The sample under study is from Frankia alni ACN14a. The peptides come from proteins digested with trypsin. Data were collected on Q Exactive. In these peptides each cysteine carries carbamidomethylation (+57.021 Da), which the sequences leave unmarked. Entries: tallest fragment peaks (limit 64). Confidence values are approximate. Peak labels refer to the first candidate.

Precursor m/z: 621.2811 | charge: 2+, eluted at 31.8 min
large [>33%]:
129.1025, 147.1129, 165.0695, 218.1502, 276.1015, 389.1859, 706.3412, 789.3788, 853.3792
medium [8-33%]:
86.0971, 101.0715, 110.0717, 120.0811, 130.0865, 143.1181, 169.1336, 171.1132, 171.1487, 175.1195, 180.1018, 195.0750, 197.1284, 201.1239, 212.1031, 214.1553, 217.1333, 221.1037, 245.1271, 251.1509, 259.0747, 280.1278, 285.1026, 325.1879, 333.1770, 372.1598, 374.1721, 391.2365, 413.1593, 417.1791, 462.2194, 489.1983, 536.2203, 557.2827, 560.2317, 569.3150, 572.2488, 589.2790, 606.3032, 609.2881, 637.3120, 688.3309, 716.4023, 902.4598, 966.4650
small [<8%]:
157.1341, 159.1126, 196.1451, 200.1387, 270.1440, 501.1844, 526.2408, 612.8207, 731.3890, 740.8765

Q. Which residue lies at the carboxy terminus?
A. K = lysine.

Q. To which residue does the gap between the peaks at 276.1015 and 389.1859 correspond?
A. Gap 113.0844: leucine or isoleucine (L/I), residue mass 113.0841.

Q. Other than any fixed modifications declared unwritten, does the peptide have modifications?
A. Yes, the following: oxidation on M1 and oxidation on M4.

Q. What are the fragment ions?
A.
86.0971  immonium L/I
101.0715  immonium Q
120.0811  immonium F
129.1025  y1-H2O
130.0865  y1-NH3
147.1129  y1
200.1387  y2-H2O
201.1239  y2-NH3
212.1031  b2-CH4SO
217.1333  int. PF-CO
218.1502  y2
245.1271  int. PF
259.0747  b2-NH3
276.1015  b2
325.1879  b3-CH4SO
333.1770  y3
372.1598  b3-NH3
374.1721  int. PFE
389.1859  b3
462.2194  y4
489.1983  int. PFED
536.2203  b4
560.2317  int. PFEDA
589.2790  p-CH4SO²⁺
609.2881  y5
688.3309  y6-H2O
706.3412  y6
789.3788  y7-CH4SO
853.3792  y7
902.4598  y8-CH4SO
966.4650  y8

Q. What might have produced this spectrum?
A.
1. M[Oxidation]QIM[Oxidation]PFEDAK	99%